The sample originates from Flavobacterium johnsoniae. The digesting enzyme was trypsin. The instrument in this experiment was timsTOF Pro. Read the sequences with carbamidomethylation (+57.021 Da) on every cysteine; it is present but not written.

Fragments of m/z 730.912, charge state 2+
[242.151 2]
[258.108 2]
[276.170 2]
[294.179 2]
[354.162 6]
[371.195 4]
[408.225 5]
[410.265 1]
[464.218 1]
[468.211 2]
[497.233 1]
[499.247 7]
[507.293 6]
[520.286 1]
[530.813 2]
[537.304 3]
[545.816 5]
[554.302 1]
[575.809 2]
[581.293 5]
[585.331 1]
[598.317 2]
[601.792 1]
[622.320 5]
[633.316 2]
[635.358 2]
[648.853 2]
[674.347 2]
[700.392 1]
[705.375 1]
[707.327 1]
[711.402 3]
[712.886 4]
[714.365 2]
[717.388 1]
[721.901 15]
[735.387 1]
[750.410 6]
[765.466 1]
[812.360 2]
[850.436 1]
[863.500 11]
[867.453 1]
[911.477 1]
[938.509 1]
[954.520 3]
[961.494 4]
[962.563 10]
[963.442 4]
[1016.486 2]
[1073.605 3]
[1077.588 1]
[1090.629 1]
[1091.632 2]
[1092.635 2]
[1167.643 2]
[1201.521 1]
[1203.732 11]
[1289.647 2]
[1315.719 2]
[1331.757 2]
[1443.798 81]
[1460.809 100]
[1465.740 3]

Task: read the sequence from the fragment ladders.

The precursor appears at m/z 730.912 with charge 2+; its neutral mass is 1459.809 Da.

y ions read from the C-terminal end; the starting point is water plus a proton (19.018):
y2 294.179: +275.161 = possibly F + K (order not shown)
y3 408.225: +114.046 = N
y4 507.293: +99.068 = V
y5 622.320: +115.027 = D
y6 750.410: +128.090 = K
y7 863.500: +113.090 = L/I
y8 962.563: +99.063 = V
y9 1090.629: +128.066 = Q
y10 1203.732: +113.103 = L/I
From the final y ion to the whole peptide (MH+): 257.08 = possibly C(+57.02) + P, or E + Q (order not shown)

b ladder, starting at 1.007 for a proton, read from the N-terminus:
b2 258.108: +257.101 = possibly A + W, or C(+57.02) + P, or E + Q (order not shown)
b3 371.195: +113.087 = L/I
b4 499.247: +128.052 = Q
b5 598.317: +99.070 = V
b6 711.402: +113.085 = L/I
b8 954.520: +243.118 = possibly D + K, or G + W, or R + S (order not shown)
b10 1167.643: +213.123 = possibly G + R, or N + V (order not shown)
What is left from the last b ion to MH+ less water: 275.16 = possibly F + K (order not shown)

Together the steps give <257.101>LQVLKDVN<275.161>, with each open stretch written as its mass. Leu and Ile weigh the same, so both are written L.

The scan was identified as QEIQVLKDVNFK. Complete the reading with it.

The gap of 257.101 is QE, calculated 257.101.
The gap of 275.161 is FK, calculated 275.163.
Calculated mass 1459.803 Da; observed 1459.809 Da.

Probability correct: 99%
Explained peaks:
1460.809,precursor+
721.901,precursor-H2O++
1203.732,y10+
863.500,y7+
962.563,y8+
499.247,b4+
750.410,y6+
507.293,y4+
354.162,b3-NH3+
545.816,y9++
622.320,y5+
408.225,y3+
581.293,b5-NH3+
371.195,b3+
711.402,b6+
1073.605,y9-NH3+
537.304,y9-NH3++
954.520,b8+
648.853,b11-H2O++
294.179,y2+
258.108,b2+
1315.719,y11-NH3+
1167.643,b10+
1092.635,y9+ 13C2
276.170,y2-H2O+
598.317,b5+
1091.632,y9+ 13C
575.809,b10-NH3++
1090.629,y9+